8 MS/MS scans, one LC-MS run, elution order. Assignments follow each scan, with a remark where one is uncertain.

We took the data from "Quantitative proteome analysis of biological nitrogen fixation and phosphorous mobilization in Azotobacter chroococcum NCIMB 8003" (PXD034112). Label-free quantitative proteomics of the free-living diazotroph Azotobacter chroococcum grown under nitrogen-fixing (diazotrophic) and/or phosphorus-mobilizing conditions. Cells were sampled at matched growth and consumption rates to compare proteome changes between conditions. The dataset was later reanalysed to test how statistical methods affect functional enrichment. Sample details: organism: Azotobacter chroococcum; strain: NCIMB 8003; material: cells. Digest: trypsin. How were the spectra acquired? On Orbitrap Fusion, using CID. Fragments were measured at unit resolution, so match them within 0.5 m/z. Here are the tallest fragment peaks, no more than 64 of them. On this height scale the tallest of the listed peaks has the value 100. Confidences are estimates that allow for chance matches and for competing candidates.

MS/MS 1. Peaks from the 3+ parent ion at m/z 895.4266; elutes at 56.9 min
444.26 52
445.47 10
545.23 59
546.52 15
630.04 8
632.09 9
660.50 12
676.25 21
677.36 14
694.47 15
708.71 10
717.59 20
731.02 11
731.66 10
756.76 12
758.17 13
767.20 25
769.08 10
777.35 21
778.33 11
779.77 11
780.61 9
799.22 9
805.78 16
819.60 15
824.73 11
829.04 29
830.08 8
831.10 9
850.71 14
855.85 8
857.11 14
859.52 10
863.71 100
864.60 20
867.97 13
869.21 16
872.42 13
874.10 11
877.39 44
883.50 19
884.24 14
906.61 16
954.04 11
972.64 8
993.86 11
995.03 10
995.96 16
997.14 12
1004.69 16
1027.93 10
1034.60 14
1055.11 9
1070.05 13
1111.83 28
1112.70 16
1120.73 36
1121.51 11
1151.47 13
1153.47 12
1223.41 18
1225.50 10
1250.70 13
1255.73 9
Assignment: EMQAHPASEAGNPLVDMQTMTPTAR with an M+1 precursor (probable)
Assigned peaks:
444.26 52 y4
445.47 10 ?
545.23 59 y5
546.52 15 ?
630.04 8 ?
632.09 9 ?
660.50 12 ?
676.25 21 y6
677.36 14 ?
694.47 15 ?
708.71 10 ?
717.59 20 ?
731.02 11 y13++
731.66 10 ?
756.76 12 ?
758.17 13 ?
767.20 25 ?
769.08 10 ?
777.35 21 y7
778.33 11 y7 isotope
779.77 11 ?
780.61 9 ?
799.22 9 ?
805.78 16 ?
819.60 15 ?
824.73 11 ?
829.04 29 ?
830.08 8 ?
831.10 9 ?
850.71 14 ?
855.85 8 ?
857.11 14 ?
859.52 10 ?
863.71 100 ?
864.60 20 ?
867.97 13 ?
869.21 16 ?
872.42 13 ?
874.10 11 ?
877.39 44 ?
883.50 19 ?
884.24 14 ?
906.61 16 ?
954.04 11 b18++
972.64 8 ?
993.86 11 ?
995.03 10 ?
995.96 16 ?
997.14 12 ?
1004.69 16 b19++
1027.93 10 ?
1034.60 14 ?
1055.11 9 ?
1070.05 13 b20++
1111.83 28 ?
1112.70 16 ?
1120.73 36 b21++
1121.51 11 ?
1151.47 13 y10
1153.47 12 ?
1223.41 18 b12
1225.50 10 ?
1250.70 13 ?
1255.73 9 ?

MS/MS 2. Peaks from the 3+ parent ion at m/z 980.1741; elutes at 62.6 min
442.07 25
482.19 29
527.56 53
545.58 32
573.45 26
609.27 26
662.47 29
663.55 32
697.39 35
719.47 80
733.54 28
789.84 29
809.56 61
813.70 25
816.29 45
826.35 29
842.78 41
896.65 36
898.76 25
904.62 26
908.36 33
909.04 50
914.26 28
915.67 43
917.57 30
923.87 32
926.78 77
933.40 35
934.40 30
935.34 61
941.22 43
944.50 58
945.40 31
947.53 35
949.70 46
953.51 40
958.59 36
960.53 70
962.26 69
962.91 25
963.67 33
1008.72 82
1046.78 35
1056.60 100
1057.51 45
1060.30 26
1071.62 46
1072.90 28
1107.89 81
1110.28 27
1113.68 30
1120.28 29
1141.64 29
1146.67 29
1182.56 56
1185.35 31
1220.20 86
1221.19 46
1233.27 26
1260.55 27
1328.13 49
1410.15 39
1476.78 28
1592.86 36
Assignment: GLDNVILTPHVGGSTMEAQAN[Deamidated]IGSEVAEK (favoured); alternatively GLDNVILTPHVGGSTMEAQANIGSEVAEK with an M+1 precursor (outside chance)
Assigned peaks (best match):
442.07 25 ?
482.19 29 b5-NH3
527.56 53 ?
545.58 32 ?
573.45 26 ?
609.27 26 y12++ or b12++
662.47 29 y6
663.55 32 ?
697.39 35 ?
719.47 80 y7
733.54 28 ?
789.84 29 y15++
809.56 61 ?
813.70 25 ?
816.29 45 ?
826.35 29 b8
842.78 41 ?
896.65 36 ?
898.76 25 ?
904.62 26 ?
908.36 33 ?
909.04 50 ?
914.26 28 ?
915.67 43 ?
917.57 30 ?
923.87 32 ?
926.78 77 ?
933.40 35 ?
934.40 30 ?
935.34 61 ?
941.22 43 ?
944.50 58 ?
945.40 31 ?
947.53 35 y9
949.70 46 ?
953.51 40 ?
958.59 36 ?
960.53 70 ?
962.26 69 ?
962.91 25 ?
963.67 33 ?
1008.72 82 y20++
1046.78 35 ?
1056.60 100 ?
1057.51 45 ?
1060.30 26 ?
1071.62 46 ?
1072.90 28 ?
1107.89 81 y22++
1110.28 27 ?
1113.68 30 ?
1120.28 29 ?
1141.64 29 b11-H2O
1146.67 29 y11
1182.56 56 b24++
1185.35 31 ?
1220.20 86 ?
1221.19 46 ?
1233.27 26 ?
1260.55 27 ?
1328.13 49 ?
1410.15 39 ?
1476.78 28 ?
1592.86 36 b16

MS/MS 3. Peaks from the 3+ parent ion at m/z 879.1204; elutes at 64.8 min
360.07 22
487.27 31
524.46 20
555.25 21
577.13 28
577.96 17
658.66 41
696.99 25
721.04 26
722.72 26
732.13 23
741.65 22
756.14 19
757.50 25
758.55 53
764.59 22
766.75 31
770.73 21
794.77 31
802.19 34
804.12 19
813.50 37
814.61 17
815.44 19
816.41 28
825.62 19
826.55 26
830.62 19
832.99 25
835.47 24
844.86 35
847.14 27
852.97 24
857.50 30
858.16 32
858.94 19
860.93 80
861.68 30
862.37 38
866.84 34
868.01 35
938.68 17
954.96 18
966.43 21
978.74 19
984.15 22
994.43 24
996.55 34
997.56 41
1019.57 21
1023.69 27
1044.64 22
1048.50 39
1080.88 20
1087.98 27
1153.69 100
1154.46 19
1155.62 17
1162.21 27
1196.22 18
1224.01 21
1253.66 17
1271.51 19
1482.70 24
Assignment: ASYSMEFSKYSEAPANIAEAIVKK with an M+1 precursor (favoured)
Assigned peaks:
360.07 22 ?
487.27 31 y4
524.46 20 ?
555.25 21 ?
577.13 28 ?
577.96 17 ?
658.66 41 ?
696.99 25 b12-H2O++
721.04 26 y14++
722.72 26 ?
732.13 23 ?
741.65 22 b13++
756.14 19 ?
757.50 25 ?
758.55 53 y7
764.59 22 ?
766.75 31 ?
770.73 21 ?
794.77 31 ?
802.19 34 y15++
804.12 19 ?
813.50 37 ?
814.61 17 ?
815.44 19 ?
816.41 28 b7
825.62 19 b15++
826.55 26 ?
830.62 19 ?
832.99 25 ?
835.47 24 ?
844.86 35 ?
847.14 27 ?
852.97 24 ?
857.50 30 ?
858.16 32 ?
858.94 19 ?
860.93 80 ?
861.68 30 ?
862.37 38 ?
866.84 34 y16++
868.01 35 ?
938.68 17 ?
954.96 18 ?
966.43 21 ?
978.74 19 ?
984.15 22 ?
994.43 24 ?
996.55 34 ?
997.56 41 ?
1019.57 21 ?
1023.69 27 ?
1044.64 22 ?
1048.50 39 y19++
1080.88 20 ?
1087.98 27 ?
1153.69 100 y11
1154.46 19 ?
1155.62 17 ?
1162.21 27 ?
1196.22 18 ?
1224.01 21 ?
1253.66 17 ?
1271.51 19 ?
1482.70 24 ?

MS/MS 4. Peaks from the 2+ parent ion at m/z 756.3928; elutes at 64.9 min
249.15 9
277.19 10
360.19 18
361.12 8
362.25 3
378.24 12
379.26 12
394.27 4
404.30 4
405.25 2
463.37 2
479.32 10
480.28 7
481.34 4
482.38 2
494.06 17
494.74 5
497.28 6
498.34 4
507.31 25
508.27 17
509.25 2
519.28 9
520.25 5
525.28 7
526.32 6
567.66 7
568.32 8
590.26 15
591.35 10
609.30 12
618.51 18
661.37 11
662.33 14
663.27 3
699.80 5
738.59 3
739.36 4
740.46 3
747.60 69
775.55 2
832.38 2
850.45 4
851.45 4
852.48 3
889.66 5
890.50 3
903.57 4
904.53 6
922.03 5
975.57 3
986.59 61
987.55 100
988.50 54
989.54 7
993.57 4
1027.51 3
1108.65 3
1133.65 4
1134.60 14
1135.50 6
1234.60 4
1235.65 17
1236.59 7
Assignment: LYTFPDLAADTQR with an M+1 precursor (uncertain); alternatively LYTFPDLAADTQ[Deamidated]R (uncertain)
Assigned peaks (best match):
249.15 9 a2
277.19 10 b2
360.19 18 b3-H2O
361.12 8 ?
362.25 3 ?
378.24 12 b3
379.26 12 ?
394.27 4 ?
404.30 4 y3
405.25 2 ?
463.37 2 ?
479.32 10 ?
480.28 7 ?
481.34 4 ?
482.38 2 ?
494.06 17 y9++
494.74 5 ?
497.28 6 a4
498.34 4 ?
507.31 25 b4-H2O
508.27 17 ?
509.25 2 ?
519.28 9 y4
520.25 5 ?
525.28 7 b4
526.32 6 ?
567.66 7 ?
568.32 8 ?
590.26 15 y5
591.35 10 ?
609.30 12 ?
618.51 18 ?
661.37 11 y6
662.33 14 ?
663.27 3 ?
699.80 5 ?
738.59 3 ?
739.36 4 ?
740.46 3 ?
747.60 69 ?
775.55 2 ?
832.38 2 b7-H2O
850.45 4 b7
851.45 4 ?
852.48 3 ?
889.66 5 ?
890.50 3 ?
903.57 4 b8-H2O
904.53 6 ?
922.03 5 ?
975.57 3 ?
986.59 61 y9
987.55 100 ?
988.50 54 ?
989.54 7 ?
993.57 4 ?
1027.51 3 ?
1108.65 3 ?
1133.65 4 y10
1134.60 14 ?
1135.50 6 ?
1234.60 4 y11
1235.65 17 ?
1236.59 7 ?

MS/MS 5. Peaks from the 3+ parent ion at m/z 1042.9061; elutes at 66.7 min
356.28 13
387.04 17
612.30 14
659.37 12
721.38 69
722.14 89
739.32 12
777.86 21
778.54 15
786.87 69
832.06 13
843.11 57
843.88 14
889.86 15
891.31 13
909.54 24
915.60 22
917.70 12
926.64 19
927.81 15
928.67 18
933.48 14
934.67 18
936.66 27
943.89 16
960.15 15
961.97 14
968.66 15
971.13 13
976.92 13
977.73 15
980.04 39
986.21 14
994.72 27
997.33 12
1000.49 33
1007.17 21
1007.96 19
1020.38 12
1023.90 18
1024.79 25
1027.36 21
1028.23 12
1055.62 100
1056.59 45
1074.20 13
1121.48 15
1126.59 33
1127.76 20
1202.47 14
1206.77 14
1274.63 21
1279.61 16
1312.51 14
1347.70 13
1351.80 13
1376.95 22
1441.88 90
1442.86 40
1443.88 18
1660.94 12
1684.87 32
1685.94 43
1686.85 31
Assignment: IIQQIEAEQM[Oxidation]NKEIPAFAPGDTVIVQVK with an M+1 precursor (uncertain); alternatively IIQQLEAEQM[Oxidation]NKEIPAFAPGDTVIVQVK with an M+1 precursor (uncertain)
Assigned peaks (best match):
356.28 13 y3-H2O
387.04 17 ?
612.30 14 ?
659.37 12 ?
721.38 69 y14++
722.14 89 ?
739.32 12 ?
777.86 21 ?
778.54 15 ?
786.87 69 b13++ or y7
832.06 13 ?
843.11 57 ?
843.88 14 ?
889.86 15 ?
891.31 13 b15++
909.54 24 ?
915.60 22 ?
917.70 12 ?
926.64 19 ?
927.81 15 ?
928.67 18 ?
933.48 14 ?
934.67 18 ?
936.66 27 ?
943.89 16 ?
960.15 15 ?
961.97 14 ?
968.66 15 ?
971.13 13 ?
976.92 13 ?
977.73 15 ?
980.04 39 ?
986.21 14 ?
994.72 27 ?
997.33 12 ?
1000.49 33 b17++
1007.17 21 ?
1007.96 19 ?
1020.38 12 ?
1023.90 18 ?
1024.79 25 ?
1027.36 21 ?
1028.23 12 ?
1055.62 100 y10
1056.59 45 y10 isotope
1074.20 13 ?
1121.48 15 ?
1126.59 33 y11
1127.76 20 y11 isotope
1202.47 14 ?
1206.77 14 ?
1274.63 21 ?
1279.61 16 ?
1312.51 14 ?
1347.70 13 ?
1351.80 13 ?
1376.95 22 b25++
1441.88 90 y14
1442.86 40 ?
1443.88 18 ?
1660.94 12 ?
1684.87 32 b14
1685.94 43 ?
1686.85 31 ?

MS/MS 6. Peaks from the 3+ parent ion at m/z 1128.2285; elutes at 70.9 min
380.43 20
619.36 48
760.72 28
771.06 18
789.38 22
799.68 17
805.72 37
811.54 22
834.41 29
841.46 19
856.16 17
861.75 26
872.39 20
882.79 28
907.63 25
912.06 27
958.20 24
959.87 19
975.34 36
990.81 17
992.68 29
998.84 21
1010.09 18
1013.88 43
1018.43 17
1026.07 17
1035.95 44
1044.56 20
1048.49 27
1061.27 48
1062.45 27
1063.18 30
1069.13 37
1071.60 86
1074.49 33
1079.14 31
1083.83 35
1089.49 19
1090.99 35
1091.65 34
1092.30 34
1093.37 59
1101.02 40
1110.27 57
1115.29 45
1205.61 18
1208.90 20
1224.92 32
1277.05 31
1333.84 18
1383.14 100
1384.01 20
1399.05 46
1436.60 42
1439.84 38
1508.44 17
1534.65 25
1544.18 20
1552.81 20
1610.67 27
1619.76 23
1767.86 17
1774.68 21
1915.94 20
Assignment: DKFDIPLKDDELETLPFYRPDENSPEMK with an M+1 precursor (probable)
Assigned peaks:
380.43 20 ?
619.36 48 b5
760.72 28 ?
771.06 18 y19+++ or b13-H2O++
789.38 22 ?
799.68 17 ?
805.72 37 ?
811.54 22 b7-H2O
834.41 29 y7
841.46 19 ?
856.16 17 ?
861.75 26 y14++
872.39 20 ?
882.79 28 ?
907.63 25 ?
912.06 27 ?
958.20 24 ?
959.87 19 y24+++
975.34 36 ?
990.81 17 ?
992.68 29 b25+++
998.84 21 ?
1010.09 18 ?
1013.88 43 ?
1018.43 17 ?
1026.07 17 ?
1035.95 44 ?
1044.56 20 a9
1048.49 27 ?
1061.27 48 ?
1062.45 27 ?
1063.18 30 ?
1069.13 37 ?
1071.60 86 ?
1074.49 33 ?
1079.14 31 b27+++
1083.83 35 ?
1089.49 19 ?
1090.99 35 b18++
1091.65 34 ?
1092.30 34 ?
1093.37 59 ?
1101.02 40 ?
1110.27 57 ?
1115.29 45 ?
1205.61 18 ?
1208.90 20 ?
1224.92 32 ?
1277.05 31 y21++
1333.84 18 y22++
1383.14 100 ?
1384.01 20 ?
1399.05 46 ?
1436.60 42 ?
1439.84 38 b24++
1508.44 17 ?
1534.65 25 ?
1544.18 20 ?
1552.81 20 b26++
1610.67 27 ?
1619.76 23 ?
1767.86 17 ?
1774.68 21 ?
1915.94 20 ?

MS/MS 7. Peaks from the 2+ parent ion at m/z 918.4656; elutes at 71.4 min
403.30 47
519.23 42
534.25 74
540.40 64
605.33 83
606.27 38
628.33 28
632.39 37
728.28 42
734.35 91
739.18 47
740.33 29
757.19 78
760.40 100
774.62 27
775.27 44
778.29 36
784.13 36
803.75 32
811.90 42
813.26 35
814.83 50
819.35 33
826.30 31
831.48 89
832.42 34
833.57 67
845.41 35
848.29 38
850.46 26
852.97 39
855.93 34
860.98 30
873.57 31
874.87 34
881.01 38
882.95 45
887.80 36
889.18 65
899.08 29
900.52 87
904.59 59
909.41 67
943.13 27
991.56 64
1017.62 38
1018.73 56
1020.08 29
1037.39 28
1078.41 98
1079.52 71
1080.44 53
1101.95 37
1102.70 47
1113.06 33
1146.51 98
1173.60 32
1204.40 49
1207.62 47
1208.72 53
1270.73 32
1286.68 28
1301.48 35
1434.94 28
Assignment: LVATGWESSAVEAMVER with an M+1 precursor (secure)
Assigned peaks:
403.30 47 y3
519.23 42 ?
534.25 74 y4
540.40 64 ?
605.33 83 y5
606.27 38 y5 isotope
628.33 28 b6
632.39 37 ?
728.28 42 ?
734.35 91 y6
739.18 47 ?
740.33 29 ?
757.19 78 ?
760.40 100 ?
774.62 27 ?
775.27 44 ?
778.29 36 ?
784.13 36 ?
803.75 32 ?
811.90 42 y15++
813.26 35 ?
814.83 50 ?
819.35 33 ?
826.30 31 ?
831.48 89 ?
832.42 34 ?
833.57 67 y7
845.41 35 ?
848.29 38 ?
850.46 26 ?
852.97 39 ?
855.93 34 ?
860.98 30 ?
873.57 31 ?
874.87 34 ?
881.01 38 ?
882.95 45 ?
887.80 36 ?
889.18 65 ?
899.08 29 ?
900.52 87 ?
904.59 59 y8
909.41 67 ?
943.13 27 ?
991.56 64 y9
1017.62 38 ?
1018.73 56 ?
1020.08 29 ?
1037.39 28 ?
1078.41 98 y10
1079.52 71 y10 isotope
1080.44 53 ?
1101.95 37 ?
1102.70 47 ?
1113.06 33 ?
1146.51 98 ?
1173.60 32 ?
1204.40 49 ?
1207.62 47 y11
1208.72 53 ?
1270.73 32 ?
1286.68 28 ?
1301.48 35 ?
1434.94 28 ?

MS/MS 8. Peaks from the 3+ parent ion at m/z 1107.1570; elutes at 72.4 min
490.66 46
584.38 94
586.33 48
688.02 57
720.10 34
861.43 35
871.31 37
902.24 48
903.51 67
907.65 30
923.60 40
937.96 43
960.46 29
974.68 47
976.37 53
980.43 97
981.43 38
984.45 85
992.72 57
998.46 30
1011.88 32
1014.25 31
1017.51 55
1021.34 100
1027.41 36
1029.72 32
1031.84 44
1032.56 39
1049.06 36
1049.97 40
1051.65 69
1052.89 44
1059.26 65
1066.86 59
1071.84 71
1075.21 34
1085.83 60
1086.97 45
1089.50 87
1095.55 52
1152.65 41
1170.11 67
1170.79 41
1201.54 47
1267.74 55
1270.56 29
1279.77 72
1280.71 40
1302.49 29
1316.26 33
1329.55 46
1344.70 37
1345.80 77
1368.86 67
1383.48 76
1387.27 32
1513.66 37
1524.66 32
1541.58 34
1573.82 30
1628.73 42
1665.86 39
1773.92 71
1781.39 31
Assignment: AGLKSADALEDEDDFDDEDDGDGPEIFYVR with an M+1 precursor (probable)
Assigned peaks:
490.66 46 ?
584.38 94 y4
586.33 48 ?
688.02 57 ?
720.10 34 ?
861.43 35 ?
871.31 37 y15++
902.24 48 ?
903.51 67 ?
907.65 30 ?
923.60 40 y7
937.96 43 ?
960.46 29 ?
974.68 47 ?
976.37 53 ?
980.43 97 y8
981.43 38 y8 isotope
984.45 85 ?
992.72 57 ?
998.46 30 ?
1011.88 32 ?
1014.25 31 ?
1017.51 55 ?
1021.34 100 ?
1027.41 36 ?
1029.72 32 ?
1031.84 44 ?
1032.56 39 ?
1049.06 36 ?
1049.97 40 ?
1051.65 69 ?
1052.89 44 ?
1059.26 65 ?
1066.86 59 ?
1071.84 71 ?
1075.21 34 ?
1085.83 60 ?
1086.97 45 ?
1089.50 87 ?
1095.55 52 y9
1152.65 41 y10
1170.11 67 b22++
1170.79 41 ?
1201.54 47 ?
1267.74 55 y11
1270.56 29 ?
1279.77 72 ?
1280.71 40 ?
1302.49 29 b25-H2O++
1316.26 33 ?
1329.55 46 ?
1344.70 37 ?
1345.80 77 ?
1368.86 67 ?
1383.48 76 ?
1387.27 32 ?
1513.66 37 ?
1524.66 32 ?
1541.58 34 ?
1573.82 30 ?
1628.73 42 ?
1665.86 39 ?
1773.92 71 ?
1781.39 31 ?